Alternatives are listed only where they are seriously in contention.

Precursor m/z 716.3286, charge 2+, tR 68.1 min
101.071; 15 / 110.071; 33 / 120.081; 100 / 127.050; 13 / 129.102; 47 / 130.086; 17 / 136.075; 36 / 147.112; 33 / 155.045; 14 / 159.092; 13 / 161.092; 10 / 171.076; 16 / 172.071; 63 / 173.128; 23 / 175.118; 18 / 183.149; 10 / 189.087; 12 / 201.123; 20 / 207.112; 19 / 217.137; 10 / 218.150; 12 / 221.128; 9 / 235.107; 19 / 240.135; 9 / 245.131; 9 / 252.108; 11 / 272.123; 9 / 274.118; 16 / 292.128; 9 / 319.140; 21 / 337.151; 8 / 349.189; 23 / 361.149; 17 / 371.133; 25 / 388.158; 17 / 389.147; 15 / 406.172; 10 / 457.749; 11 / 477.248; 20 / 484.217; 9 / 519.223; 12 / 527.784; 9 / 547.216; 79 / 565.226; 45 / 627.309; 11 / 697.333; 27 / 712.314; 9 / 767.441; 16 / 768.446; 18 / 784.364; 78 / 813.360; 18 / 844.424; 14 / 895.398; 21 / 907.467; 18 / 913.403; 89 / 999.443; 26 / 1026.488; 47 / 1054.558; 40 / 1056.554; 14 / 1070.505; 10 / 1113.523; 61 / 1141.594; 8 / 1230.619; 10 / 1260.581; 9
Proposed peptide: GNFSIESGYQMAK
Match confidence: 0.99
Mods: none
Calculated monoisotopic mass: 1430.6500 Da
Precursor mass error: -5.1 ppm
Backbone bonds with an ion: 10 of 12
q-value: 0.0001
Protein: Sucrose operon repressor ScrR, putative (VC_A0654, Q9KLT7)
Location: 216-228
Stretches of unproven order: G1-N2, G8-Y9
Assigned peaks: 147.11 [y_1]; 218.15 [y_2]; 349.19 [y_3]; 477.25 [y_4]; 697.33 [y_6]; 784.36 [y_7]; 913.40 [y_8]; 1026.49 [y_9]; 1113.52 [y_10]; 1260.58 [y_11]; 172.07 [b_2]; 319.14 [b_3]; 406.17 [b_4]; 129.10 [y_1-H2O]; 130.09 [y_1-NH3]; 201.12 [y_2-NH3]; 895.40 [y_8-H2O]; 155.05 [b_2-NH3]; 388.16 [b_4-H2O]; 389.15 [b_4-NH3]; 207.11 [int FS-CO]; 235.11 [int FS]; 292.13 [int YQ]; 101.07 [imm Q]; 120.08 [imm F]; 136.08 [imm Y]

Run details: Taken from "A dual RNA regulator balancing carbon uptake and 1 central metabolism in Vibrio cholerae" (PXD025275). The sample was sourced from Vibrio cholerae O1 biovar El Tor str. N16961. Recorded for this sample: material: cell lysate immunoprecipitate; genotype: wild type with empty vector control; treatment: anti-FLAG pull-down; medium: LB; time: mid-log phase. enzyme=trypsin. Measured on Q Exactive Plus (HCD).